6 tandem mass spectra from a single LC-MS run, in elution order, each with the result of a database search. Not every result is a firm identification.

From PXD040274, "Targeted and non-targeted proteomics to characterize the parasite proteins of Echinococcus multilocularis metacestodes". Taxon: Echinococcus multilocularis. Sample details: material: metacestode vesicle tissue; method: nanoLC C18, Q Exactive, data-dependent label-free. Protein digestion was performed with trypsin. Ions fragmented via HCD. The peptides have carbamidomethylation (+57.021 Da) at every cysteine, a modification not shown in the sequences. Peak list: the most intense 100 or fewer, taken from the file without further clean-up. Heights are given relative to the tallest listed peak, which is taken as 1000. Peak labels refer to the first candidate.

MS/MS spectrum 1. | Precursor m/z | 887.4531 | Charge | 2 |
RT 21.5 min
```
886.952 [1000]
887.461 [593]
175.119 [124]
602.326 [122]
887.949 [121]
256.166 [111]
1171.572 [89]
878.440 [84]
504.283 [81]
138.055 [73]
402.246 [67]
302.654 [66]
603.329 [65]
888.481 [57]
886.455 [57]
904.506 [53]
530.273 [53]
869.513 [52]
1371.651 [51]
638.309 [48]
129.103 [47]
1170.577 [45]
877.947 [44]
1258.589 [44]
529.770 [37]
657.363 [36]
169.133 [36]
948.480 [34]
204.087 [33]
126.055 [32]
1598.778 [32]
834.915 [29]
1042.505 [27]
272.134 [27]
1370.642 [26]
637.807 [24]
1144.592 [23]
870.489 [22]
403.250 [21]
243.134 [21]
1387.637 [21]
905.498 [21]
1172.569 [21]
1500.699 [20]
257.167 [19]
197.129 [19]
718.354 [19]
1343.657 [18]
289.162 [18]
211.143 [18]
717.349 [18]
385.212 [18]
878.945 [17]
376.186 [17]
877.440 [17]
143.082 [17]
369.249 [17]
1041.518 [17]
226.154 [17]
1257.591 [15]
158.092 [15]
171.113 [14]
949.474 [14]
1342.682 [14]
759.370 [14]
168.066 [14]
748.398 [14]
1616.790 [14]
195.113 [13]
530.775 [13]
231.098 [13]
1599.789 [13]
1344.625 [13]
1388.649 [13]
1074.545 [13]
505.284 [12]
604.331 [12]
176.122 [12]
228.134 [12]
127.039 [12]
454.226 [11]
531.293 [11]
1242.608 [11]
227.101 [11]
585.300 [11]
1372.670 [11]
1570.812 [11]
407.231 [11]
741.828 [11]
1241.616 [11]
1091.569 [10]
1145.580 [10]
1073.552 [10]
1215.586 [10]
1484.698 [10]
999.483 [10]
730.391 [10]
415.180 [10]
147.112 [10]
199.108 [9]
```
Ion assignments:
175.119	y1+ +R
289.162	y2+ +N
402.246	y3+ +I
531.293	y4+ +E
602.326	y5+ +A
717.349	y6+ +D
529.770	y9++ +GQR
637.807	y11++ +SE
143.082	b2+ +AA
256.166	b3+ +I
369.249	b4+ +L
1170.577	b11+
1241.616	b12+ +A
158.092	y1-NH3+
272.134	y2-NH3+
585.300	y5-NH3+
1257.591	y11-NH3+
877.440	parent-H2O++
886.455	parent++
176.122	y1+ isotope
257.167	b3+ isotope
403.250	y3+ isotope
530.273	y9++ isotope
530.775	y9++ 2nd isotope
603.329	y5+ isotope
604.331	y5+ 2nd isotope
638.309	y11++ isotope
718.354	y6+ isotope
877.947	parent-H2O++ isotope
886.952	parent++ isotope
887.461	parent++ 2nd isotope
1171.572	b11+ isotope
1172.569	b11+ 2nd isotope
1258.589	y11-NH3+ isotope
Interpretation: AAILESEGQRDAEINR with an M+2 precursor
Confidence: 0.99
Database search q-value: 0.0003

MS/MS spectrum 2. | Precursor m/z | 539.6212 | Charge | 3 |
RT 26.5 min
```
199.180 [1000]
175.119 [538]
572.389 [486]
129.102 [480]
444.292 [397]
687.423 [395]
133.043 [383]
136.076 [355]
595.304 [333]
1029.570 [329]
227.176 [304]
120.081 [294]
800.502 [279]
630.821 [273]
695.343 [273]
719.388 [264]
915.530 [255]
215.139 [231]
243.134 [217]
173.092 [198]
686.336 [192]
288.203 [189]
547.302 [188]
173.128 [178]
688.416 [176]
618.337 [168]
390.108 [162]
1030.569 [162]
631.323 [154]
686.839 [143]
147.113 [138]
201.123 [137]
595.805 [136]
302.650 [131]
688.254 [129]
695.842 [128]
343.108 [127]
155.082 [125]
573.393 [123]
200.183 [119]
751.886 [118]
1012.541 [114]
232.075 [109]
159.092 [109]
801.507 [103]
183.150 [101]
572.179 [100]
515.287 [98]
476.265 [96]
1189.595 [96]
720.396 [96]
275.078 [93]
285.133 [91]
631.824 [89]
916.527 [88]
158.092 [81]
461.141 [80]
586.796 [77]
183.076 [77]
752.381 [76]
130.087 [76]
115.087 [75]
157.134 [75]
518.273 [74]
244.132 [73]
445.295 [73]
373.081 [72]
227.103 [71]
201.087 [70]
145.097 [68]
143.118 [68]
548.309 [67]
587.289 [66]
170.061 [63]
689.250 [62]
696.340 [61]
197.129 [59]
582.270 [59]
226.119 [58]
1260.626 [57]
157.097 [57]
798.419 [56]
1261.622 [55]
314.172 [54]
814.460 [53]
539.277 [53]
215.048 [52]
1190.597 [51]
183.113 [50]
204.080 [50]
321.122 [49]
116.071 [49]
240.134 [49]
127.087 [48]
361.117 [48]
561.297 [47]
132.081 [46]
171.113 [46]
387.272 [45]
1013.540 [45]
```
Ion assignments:
175.119	y1+ +R
288.203	y2+ +I
387.272	y3+ +V
444.292	y4+ +G
572.389	y5+ +K
687.423	y6+ +D
800.502	y7+ +I
915.530	y8+ +D
1029.570	y9+ +N
515.287	y9++
1189.595	y10+ +C
595.304	y10++
1260.626	y11+ +A
630.821	y11++
695.343	y12++ +E
751.886	y13++ +L
227.176	b2+ +IL
587.289	b5+ +EAC
158.092	y1-NH3+
1012.541	y9-NH3+
686.336	y12-H2O++
199.180	a2+
129.102	internal GV-CO
157.097	internal GV
173.092	internal EA-CO
183.076	internal EA-H2O
201.087	internal EA
204.080	internal AC-CO
215.139	internal LE-CO
232.075	internal AC
243.134	internal LE
314.172	internal LEA
343.108	internal EAC-H2O
361.117	internal EAC
390.108	internal CND
133.043	immonium C(cam)
200.183	a2+ isotope
445.295	y4+ isotope
573.393	y5+ isotope
595.805	y10++ isotope
631.323	y11++ isotope
631.824	y11++ 2nd isotope
686.839	y12-H2O++ isotope
695.842	y12++ isotope
696.340	y12++ 2nd isotope
752.381	y13++ isotope
801.507	y7+ isotope
916.527	y8+ isotope
1013.540	y9-NH3+ isotope
1030.569	y9+ isotope
1190.597	y10+ isotope
1261.622	y11+ isotope
Interpretation: ILEACNDIDKGVIR with an M+1 precursor
Confidence: 0.99
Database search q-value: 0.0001

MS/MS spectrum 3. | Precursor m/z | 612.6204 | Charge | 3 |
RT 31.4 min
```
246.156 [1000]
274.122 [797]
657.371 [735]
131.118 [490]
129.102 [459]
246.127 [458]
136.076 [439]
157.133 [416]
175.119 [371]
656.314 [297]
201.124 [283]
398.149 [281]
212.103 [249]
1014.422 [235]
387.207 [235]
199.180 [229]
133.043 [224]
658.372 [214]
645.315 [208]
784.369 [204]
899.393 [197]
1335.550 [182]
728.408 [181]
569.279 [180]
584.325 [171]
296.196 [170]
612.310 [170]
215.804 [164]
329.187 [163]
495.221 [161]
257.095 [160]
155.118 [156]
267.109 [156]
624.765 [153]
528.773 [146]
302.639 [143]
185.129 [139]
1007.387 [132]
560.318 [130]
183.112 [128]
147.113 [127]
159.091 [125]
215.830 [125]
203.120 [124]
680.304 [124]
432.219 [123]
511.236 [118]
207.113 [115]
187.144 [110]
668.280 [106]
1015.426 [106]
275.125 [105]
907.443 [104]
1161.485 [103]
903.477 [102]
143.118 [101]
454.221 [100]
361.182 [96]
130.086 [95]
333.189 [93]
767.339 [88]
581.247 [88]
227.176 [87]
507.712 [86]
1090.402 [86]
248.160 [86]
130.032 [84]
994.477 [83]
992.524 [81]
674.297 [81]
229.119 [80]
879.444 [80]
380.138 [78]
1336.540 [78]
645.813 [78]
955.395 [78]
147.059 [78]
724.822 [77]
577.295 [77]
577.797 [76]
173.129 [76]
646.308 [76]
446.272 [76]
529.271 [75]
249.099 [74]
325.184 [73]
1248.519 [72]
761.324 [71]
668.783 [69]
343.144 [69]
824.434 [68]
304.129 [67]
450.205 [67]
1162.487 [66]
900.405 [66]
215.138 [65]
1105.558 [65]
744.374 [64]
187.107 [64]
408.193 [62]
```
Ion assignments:
175.119	y1+ +R
246.156	y2+ +A
361.182	y3+ +D
432.219	y4+ +A
569.279	y5+ +H
656.314	y6+ +S
784.369	y7+ +Q
899.393	y8+ +D
450.205	y8++
1014.422	y9+ +D
507.712	y9++
1161.485	y10+ +F
581.247	y10++
1248.519	y11+ +S
624.765	y11++
1335.550	y12+ +S
668.280	y12++
724.822	y13++ +L
274.122	b2+ +IC
387.207	b3+ +L
767.339	y7-NH3+
246.127	a2+
133.043	immonium C(cam)
275.125	b2+ isotope
668.783	y12++ isotope
1015.426	y9+ isotope
1162.487	y10+ isotope
Interpretation: ICLLSSFDDQSHADAR with an M+1 precursor
Confidence: 0.99
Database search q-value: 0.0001

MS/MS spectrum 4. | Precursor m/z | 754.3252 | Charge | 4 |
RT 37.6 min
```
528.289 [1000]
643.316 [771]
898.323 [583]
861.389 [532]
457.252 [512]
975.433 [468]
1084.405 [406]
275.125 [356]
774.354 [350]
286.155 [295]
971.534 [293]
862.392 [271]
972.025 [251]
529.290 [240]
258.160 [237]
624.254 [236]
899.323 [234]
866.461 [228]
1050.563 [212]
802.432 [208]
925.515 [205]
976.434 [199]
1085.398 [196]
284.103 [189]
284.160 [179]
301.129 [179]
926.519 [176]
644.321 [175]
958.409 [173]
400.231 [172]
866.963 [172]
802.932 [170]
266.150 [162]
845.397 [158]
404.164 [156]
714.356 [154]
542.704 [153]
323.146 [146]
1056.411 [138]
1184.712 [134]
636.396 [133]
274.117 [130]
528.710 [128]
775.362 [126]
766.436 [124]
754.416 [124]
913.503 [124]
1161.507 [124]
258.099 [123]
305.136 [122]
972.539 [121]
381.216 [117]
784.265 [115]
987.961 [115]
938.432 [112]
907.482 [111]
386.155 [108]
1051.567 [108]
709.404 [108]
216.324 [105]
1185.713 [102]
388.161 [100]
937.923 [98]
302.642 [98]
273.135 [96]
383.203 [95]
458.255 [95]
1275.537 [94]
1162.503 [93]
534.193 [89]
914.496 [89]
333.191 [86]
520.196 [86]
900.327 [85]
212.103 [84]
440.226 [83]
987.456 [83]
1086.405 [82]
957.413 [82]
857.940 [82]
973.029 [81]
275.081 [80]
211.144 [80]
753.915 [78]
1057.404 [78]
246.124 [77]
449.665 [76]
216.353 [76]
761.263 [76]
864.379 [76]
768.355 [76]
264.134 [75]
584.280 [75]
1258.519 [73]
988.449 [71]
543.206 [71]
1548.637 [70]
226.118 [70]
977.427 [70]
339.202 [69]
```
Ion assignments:
400.231	y3+ +PQR
457.252	y4+ +G
528.289	y5+ +A
643.316	y6+ +D
774.354	y7+ +M
861.389	y8+ +S
975.433	y9+ +N
1161.507	y10+ +W
1275.537	y11+ +N
275.125	b2+ +HH
404.164	b3+ +E
624.254	b5+ +GY
898.323	b7+ +CN
449.665	b7++
1084.405	b8+ +W
542.704	b8++
286.155	y2-NH3+
383.203	y3-NH3+
440.226	y4-NH3+
957.413	y9-H2O+
958.409	y9-NH3+
1258.519	y11-NH3+
864.379	y15-NH3++
386.155	b3-H2O+
534.193	b8-NH3++
1056.411	a8+
226.118	internal PQ
246.124	internal SW-CO
266.150	internal SPV-H2O
273.135	internal NW-CO
274.117	internal SW
275.081	internal CN
284.160	internal SPV
301.129	internal NW
381.216	internal PSPV
388.161	internal SWN
584.280	internal PVSWN
458.255	y4+ isotope
529.290	y5+ isotope
543.206	b8++ isotope
644.321	y6+ isotope
775.362	y7+ isotope
862.392	y8+ isotope
899.323	b7+ isotope
900.327	b7+ 2nd isotope
976.434	y9+ isotope
1162.503	y10+ isotope
Interpretation: HHEGYCNWPSPVSWNWNSMDAGPQR with an M+2 precursor
Confidence: 0.99
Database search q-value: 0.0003

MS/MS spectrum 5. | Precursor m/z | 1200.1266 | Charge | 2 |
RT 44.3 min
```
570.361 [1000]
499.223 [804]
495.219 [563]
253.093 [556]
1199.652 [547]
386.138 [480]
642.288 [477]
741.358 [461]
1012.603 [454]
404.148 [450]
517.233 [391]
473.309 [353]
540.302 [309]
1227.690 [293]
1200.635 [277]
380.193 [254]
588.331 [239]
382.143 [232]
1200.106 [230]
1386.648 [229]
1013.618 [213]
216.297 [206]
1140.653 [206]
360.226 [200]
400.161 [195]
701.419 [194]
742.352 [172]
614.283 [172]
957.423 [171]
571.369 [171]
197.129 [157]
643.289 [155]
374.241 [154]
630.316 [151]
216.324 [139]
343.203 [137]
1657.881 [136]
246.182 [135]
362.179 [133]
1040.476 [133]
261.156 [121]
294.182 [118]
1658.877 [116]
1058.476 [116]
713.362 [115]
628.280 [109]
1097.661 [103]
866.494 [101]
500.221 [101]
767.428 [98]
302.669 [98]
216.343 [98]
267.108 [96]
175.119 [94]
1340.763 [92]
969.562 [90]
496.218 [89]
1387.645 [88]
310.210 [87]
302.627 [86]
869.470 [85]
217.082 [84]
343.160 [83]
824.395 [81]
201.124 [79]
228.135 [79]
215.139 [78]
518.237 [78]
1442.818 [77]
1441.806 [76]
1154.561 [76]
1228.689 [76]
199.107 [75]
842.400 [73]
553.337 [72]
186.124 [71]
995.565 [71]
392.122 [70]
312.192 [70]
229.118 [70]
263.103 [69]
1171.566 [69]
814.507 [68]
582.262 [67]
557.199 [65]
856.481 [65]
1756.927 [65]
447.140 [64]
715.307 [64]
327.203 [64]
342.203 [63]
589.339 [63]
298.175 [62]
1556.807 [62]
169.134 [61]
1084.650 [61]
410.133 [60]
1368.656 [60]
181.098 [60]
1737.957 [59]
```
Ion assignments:
246.182	y2+ +VK
360.226	y3+ +N
473.309	y4+ +L
588.331	y5+ +D
701.419	y6+ +L
814.507	y7+ +L
1012.603	y9+ +PT
1140.653	y11+ +GA
1227.690	y12+ +S
1340.763	y13+ +L
1441.806	y14+ +T
1657.881	y16+ +TD
380.193	b3+ +LEH
495.219	b4+ +D
642.288	b5+ +F
741.358	b6+ +V
842.400	b7+ +T
957.423	b8+ +D
1058.476	b9+ +T
1171.566	b10+ +L
1386.648	b13+ +SGA
742.352	b14++ +P
343.203	y3-NH3+
995.565	y9-NH3+
362.179	b3-H2O+
824.395	b7-H2O+
1040.476	b9-H2O+
1368.656	b13-H2O+
215.139	a2+
713.362	a6+
294.182	internal PTL-H2O
312.192	internal PTL
327.203	internal LNV
342.203	internal LLD
343.160	internal DLN
400.161	internal HDF
540.302	internal PTLLD
496.218	b4+ isotope
589.339	y5+ isotope
643.289	b5+ isotope
1228.689	y12+ isotope
1387.645	b13+ isotope
1442.818	y14+ isotope
1658.877	y16+ isotope
Interpretation: LEHDFVTDTLSGAPTLLDLNVK with an M+1 precursor
Confidence: 0.99
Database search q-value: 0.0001

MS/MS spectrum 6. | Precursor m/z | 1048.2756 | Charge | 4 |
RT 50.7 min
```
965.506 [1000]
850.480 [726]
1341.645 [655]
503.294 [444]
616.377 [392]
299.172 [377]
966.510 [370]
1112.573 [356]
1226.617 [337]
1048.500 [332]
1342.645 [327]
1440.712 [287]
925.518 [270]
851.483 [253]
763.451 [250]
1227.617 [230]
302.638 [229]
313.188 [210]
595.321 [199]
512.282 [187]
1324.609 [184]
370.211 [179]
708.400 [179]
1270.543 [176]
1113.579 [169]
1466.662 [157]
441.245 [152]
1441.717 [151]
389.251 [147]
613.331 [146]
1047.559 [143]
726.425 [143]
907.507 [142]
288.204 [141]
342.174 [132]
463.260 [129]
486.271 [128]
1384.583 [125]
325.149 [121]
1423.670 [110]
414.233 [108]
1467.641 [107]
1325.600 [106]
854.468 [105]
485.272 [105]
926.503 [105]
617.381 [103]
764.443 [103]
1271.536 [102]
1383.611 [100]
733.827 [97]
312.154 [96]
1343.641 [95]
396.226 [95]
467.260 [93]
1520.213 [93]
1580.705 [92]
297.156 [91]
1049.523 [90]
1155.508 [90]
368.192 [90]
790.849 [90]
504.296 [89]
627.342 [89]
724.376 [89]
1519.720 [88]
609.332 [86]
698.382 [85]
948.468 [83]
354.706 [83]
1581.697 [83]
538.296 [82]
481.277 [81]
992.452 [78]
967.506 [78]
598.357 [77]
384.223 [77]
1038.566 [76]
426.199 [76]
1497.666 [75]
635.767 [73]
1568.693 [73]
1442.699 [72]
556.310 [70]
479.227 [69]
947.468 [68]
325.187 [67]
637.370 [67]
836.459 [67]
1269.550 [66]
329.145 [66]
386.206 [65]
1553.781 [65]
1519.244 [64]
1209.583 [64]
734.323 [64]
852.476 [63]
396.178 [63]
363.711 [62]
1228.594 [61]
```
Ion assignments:
288.204	y2+ +LR
389.251	y3+ +T
503.294	y4+ +N
616.377	y5+ +L
763.451	y6+ +F
850.480	y7+ +S
965.506	y8+ +D
1112.573	y9+ +F
1226.617	y10+ +N
1341.645	y11+ +D
1440.712	y12+ +V
1519.244	y26++
299.172	b3+ +VQA
370.211	b4+ +A
441.245	b5+ +A
512.282	b6+ +A
613.331	b7+ +T
854.468	b9+ +LQ
925.518	b10+ +A
486.271	y4-NH3+
1209.583	y10-NH3+
1324.609	y11-NH3+
595.321	b7-H2O+
708.400	b8-H2O+
836.459	b9-H2O+
907.507	b10-H2O+
312.154	internal PDV
313.188	internal LQA
325.187	internal INP
329.145	internal DVN
396.226	internal AINP
414.233	internal ATLQ
426.199	internal NPDV
504.296	y4+ isotope
617.381	y5+ isotope
851.483	y7+ isotope
966.510	y8+ isotope
967.506	y8+ 2nd isotope
1113.579	y9+ isotope
1227.617	y10+ isotope
1342.645	y11+ isotope
1343.641	y11+ 2nd isotope
1441.717	y12+ isotope
Interpretation: VQAAAATLQAINPDVNVESHNYDITLVDNFDSFLNTLR with an M+1 precursor
Confidence: 0.45
Other candidates: VQAAAATLQAINPDVN[+0.9840]VESHNYDITLVDNFDSFLNTLR (0.20); VQAAAATLQAINPDVNVESHN[+0.9840]YDITLVDNFDSFLNTLR (0.20); VQAAAATLQAIN[+0.9840]PDVNVESHNYDITLVDNFDSFLNTLR (0.15)
The 1 Da shift has two readings: isotope or deamidation.